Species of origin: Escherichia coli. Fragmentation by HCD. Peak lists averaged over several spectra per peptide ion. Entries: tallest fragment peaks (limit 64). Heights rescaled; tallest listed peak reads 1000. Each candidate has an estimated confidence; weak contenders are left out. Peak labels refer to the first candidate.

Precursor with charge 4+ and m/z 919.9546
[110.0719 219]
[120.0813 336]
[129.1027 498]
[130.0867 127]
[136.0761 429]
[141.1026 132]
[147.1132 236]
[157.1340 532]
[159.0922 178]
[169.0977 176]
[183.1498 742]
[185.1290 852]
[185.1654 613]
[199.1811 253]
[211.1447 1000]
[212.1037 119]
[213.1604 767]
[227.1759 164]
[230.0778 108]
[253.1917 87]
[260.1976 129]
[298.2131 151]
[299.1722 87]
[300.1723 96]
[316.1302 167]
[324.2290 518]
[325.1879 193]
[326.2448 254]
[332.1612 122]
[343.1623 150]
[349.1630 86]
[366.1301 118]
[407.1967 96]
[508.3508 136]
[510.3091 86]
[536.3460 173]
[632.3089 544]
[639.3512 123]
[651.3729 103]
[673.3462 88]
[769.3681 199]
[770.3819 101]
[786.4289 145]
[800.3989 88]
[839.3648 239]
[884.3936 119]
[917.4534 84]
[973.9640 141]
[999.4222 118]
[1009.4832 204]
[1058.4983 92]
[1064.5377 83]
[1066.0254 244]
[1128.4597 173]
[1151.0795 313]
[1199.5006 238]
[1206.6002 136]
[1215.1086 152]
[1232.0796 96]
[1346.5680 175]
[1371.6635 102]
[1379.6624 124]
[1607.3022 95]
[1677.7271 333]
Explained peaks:
ion	m/z
y1 +K	147.1132
y3 +ME	407.1967
y5 +PQ	632.3089
y6 +H	769.3681
y7 +D	884.3936
y8 +D	999.4222
y9 +E	1128.4597
y10 +A	1199.5006
y11 +F	1346.5680
y14 +PAY	1677.7271
y14^2	839.3648
y21^2	1232.0796
b2 +AL	185.1290
b3 +L	298.2131
b5 +PL	508.3508
y1-H2O	129.1027
y1-NH3	130.0867
a2	157.1340
internal LLP	324.2290
internal PNL	325.1879
internal PAY	332.1612
internal PNH	349.1630
internal PLLW	510.3091
internal PLLWE	639.3512
internal PNHPNL	673.3462
internal PLLWEM	770.3819
Imm-H	110.0719
Imm-F	120.0813
Imm-Y	136.0761
Imm-W	159.0922
Peptide matches:
1. ALLPLLWEMFPNHPNLLPAYFAEDDHPQMEK: 0.90
Theoretical neutral mass: 3675.7894 Da
Share of listed intensity explained: 50%
Backbone bonds with an ion: 14 of 30
Order not fixed by the main ion series: A1-L2, P4-L5, L6-F10, P11-L17, P18-Y20, P27-Q28, M29-E30